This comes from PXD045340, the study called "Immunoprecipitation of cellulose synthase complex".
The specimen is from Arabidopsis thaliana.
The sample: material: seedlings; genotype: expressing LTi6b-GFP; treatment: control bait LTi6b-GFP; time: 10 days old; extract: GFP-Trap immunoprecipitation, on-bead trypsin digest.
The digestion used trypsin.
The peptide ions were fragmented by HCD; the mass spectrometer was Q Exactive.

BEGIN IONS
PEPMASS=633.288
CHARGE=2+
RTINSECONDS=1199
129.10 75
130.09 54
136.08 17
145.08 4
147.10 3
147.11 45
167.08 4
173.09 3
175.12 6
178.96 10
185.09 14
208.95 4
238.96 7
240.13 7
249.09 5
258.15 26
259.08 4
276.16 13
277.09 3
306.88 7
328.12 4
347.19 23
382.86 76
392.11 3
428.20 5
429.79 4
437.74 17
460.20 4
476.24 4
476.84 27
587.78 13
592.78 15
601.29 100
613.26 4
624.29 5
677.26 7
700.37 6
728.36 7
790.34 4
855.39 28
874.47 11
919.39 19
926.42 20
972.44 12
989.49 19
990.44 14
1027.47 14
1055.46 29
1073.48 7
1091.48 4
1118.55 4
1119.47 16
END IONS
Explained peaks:
147.11 y1
276.16 y2
347.19 y3
476.24 y4
874.47 y7
437.74 y7²⁺
989.49 y8
1118.55 y9
277.09 b2
392.11 b3
677.26 b5
790.34 b6
919.39 b7
460.20 b7²⁺
1119.47 b9
129.10 y1-H2O
130.09 y1-NH3
258.15 y2-H2O
259.08 b2-H2O
328.12 b3-CH4SO
613.26 b5-CH4SO
855.39 b7-CH4SO
926.42 b8-CH4SO
1055.46 b9-CH4SO
249.09 a2
601.29 precursor-CH4SO²⁺
624.29 precursor-H2O²⁺
Call: M[Oxidation]EDERIEAEK, near certain
Formula: C50H84N14O22S
Theoretical neutral mass: 1264.5605 Da
Share of listed intensity explained: 65%
Cleavages seen: 8 of 9
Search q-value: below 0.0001
Measured neutral mass: 1264.561 Da
Stretches of unproven order: E4-R5